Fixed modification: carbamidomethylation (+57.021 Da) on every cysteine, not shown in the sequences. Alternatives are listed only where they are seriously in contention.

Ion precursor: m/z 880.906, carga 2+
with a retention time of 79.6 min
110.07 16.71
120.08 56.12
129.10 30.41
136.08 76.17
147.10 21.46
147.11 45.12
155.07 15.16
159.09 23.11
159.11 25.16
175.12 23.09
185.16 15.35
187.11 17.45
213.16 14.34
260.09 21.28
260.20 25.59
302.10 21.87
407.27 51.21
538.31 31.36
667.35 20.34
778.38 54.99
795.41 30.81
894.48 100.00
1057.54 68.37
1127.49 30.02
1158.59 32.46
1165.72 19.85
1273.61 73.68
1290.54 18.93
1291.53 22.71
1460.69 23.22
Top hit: VSDGEDTYVQEMFLK (0.99)
Mods: none | Molecular formula: C77H117N17O28S | Calculated mass: 1759.7975 Da | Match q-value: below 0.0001 | Taxon: Solanum lycopersicum | Order not shown by the fragments: V1-S2, D3-E5
Marked peaks: 147.11 y1 | 260.20 y2 | 407.27 y3 | 538.31 y4 | 667.35 y5 | 795.41 y6 | 894.48 y7 | 1057.54 y8 | 1158.59 y9 | 1273.61 y10 | 187.11 b2 | 129.10 y1-H2O | 778.38 y6-NH3 | 159.11 a2 | 260.09 internal SDG | 302.10 internal DGE | 120.08 imm. F | 136.08 imm. Y

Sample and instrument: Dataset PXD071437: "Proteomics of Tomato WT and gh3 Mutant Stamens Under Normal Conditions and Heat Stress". The biological source of the sample is Solanum lycopersicum. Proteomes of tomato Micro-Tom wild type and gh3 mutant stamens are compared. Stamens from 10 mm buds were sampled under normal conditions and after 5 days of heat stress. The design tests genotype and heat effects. Experimental condition: strain: Micro-Tom; material: stamens from 10 mm floral buds. Enzymatic digestion was performed using trypsin. The measurements were made on Q Exactive.